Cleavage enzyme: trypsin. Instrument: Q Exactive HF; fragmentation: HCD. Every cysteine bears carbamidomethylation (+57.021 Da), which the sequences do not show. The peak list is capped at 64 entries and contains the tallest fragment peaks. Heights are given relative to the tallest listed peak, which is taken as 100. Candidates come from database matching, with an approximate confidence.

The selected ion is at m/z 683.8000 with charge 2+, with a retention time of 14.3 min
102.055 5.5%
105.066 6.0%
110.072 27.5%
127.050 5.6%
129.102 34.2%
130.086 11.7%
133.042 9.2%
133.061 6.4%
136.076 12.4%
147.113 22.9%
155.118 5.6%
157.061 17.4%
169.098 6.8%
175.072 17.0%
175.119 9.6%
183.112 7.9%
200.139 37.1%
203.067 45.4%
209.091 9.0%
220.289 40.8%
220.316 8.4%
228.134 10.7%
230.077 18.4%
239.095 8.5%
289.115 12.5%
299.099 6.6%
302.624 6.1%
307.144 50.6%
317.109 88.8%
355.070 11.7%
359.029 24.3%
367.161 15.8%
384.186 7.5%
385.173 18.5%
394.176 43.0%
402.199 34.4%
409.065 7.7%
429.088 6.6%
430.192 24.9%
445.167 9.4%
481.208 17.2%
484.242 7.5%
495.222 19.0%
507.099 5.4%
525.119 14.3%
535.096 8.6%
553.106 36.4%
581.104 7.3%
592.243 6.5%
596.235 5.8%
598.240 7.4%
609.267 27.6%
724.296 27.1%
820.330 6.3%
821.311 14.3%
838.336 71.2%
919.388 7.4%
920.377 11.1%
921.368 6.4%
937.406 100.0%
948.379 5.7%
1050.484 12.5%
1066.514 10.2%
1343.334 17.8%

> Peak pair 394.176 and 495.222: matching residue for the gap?
gap=101.046; residue=threonine (T); residue mass=101.048

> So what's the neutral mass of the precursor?
A neutral mass of 1365.585 Da follows from (m/z − 1.00728) × 2.

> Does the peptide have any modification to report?
Modifications to report: none.

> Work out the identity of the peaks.
147.113 = y1+, 307.144 = y2+, 394.176 = y3+, 495.222 = y4+, 609.267 = y5+, 724.296 = y6+, 838.336 = y7+, 937.406 = y8+, 1050.484 = y9+, 203.067 = b2+, 317.109 = b3+, 430.192 = b4+, 129.102 = y1-H2O+, 130.086 = y1-NH3+, 592.243 = y5-NH3+, 820.330 = y7-H2O+, 821.311 = y7-NH3+, 919.388 = y8-H2O+, 920.377 = y8-NH3+, 299.099 = b3-H2O+, 175.072 = a2+, 289.115 = a3+, 402.199 = a4+, 200.139 = int NI-CO, 228.134 = int NI, 230.077 = int DN, 445.167 = int NDNT, 133.042 = Imm-C(cam)

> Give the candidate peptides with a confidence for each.
1) SDNIVNDNTSCK - high

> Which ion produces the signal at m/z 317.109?
m/z 317.109 is b3+: the first 3 residues (SDN), charge 1+.

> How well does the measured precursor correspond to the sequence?
m/z (calc) = 683.7988; error = +1.7 ppm.

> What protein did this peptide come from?
Zinc finger protein, putative (PF3D7_1008100, Q8IJW2), residues 2160 to 2171.

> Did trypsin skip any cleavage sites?
Count: 0.